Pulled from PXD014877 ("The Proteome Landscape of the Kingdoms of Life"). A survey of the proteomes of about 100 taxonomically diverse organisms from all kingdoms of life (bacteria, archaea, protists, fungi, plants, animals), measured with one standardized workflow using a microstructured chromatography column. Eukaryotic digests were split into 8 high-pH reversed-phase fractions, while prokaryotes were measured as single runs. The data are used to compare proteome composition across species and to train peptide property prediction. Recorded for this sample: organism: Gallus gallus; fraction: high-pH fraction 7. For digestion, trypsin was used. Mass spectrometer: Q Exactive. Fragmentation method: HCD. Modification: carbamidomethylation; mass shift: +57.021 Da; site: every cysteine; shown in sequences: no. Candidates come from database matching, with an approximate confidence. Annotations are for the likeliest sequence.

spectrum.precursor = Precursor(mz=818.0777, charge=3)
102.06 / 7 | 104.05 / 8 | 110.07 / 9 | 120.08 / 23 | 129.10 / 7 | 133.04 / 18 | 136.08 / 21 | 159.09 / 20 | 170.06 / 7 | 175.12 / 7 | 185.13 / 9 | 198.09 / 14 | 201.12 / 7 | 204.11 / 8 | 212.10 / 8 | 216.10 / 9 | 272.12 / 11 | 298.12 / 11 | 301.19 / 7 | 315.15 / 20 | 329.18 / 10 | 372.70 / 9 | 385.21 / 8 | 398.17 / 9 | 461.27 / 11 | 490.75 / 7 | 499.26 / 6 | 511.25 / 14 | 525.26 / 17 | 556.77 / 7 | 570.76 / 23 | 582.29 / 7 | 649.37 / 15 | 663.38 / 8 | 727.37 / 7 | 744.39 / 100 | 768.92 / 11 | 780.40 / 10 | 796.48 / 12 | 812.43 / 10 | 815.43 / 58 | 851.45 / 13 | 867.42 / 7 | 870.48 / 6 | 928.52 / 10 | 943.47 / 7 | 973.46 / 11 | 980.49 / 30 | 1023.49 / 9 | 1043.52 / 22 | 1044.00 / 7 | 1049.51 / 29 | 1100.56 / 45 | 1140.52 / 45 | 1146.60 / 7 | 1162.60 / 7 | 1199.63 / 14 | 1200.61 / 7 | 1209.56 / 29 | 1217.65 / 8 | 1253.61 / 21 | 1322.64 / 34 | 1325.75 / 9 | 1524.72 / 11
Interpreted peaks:
  744.39 y7+
  815.43 y8+
  1100.56 y11+
  1140.52 b10+
  980.49 b9+
  570.76 b10++
  1253.61 b11+
  133.04 immonium C(cam)
  649.37 b6+
  511.25 int(PADNI)
  1199.63 y12+
  851.45 b8+
  1524.72 b14+
  461.27 y4+
  272.12 int(VGD)
  780.40 b7+
  185.13 b2+
  398.17 int(PADN)
  372.70 y7++
  110.07 immonium H
  104.05 immonium M
  102.06 immonium E
  727.37 y7-NH3+
  490.75 b9++
  129.10 y1-H2O+
  201.12 int(IS)
Suggested sequence: LALVHDMAECIVGDIAPADNISK
Confidence: confident
Not ruled out: -
Modified residues: only the fixed ones; Error: -1.0 ppm; Bond coverage: 12 of 22; From protein: 5'-deoxynucleotidase HDDC2 (HDDC2, A0A1L1RPZ3); Observed mass: 2451.211 Da